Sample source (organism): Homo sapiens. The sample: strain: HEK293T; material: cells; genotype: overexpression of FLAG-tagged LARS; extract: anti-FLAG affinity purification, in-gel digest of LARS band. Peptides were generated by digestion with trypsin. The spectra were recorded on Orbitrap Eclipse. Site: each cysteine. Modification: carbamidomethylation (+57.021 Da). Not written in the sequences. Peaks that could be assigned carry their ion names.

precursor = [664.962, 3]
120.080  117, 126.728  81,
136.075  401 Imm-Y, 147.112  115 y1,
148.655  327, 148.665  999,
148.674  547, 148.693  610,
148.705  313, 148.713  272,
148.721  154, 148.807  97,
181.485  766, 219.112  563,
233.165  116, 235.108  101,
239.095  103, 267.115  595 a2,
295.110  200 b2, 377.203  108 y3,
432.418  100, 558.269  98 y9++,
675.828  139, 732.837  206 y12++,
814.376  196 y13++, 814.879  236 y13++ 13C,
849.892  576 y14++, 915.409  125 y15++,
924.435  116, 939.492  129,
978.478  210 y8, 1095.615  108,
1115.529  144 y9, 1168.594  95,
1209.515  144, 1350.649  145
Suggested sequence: YMAYADYHDLMEITEK
Chance of being right: 99%
Modified residues: none; Bonds covered: 8 of 15; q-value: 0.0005; Protein match: Lysine--tRNA ligase (KARS1, Q15046); Residues: 341-356; Measured neutral mass: 1991.864 Da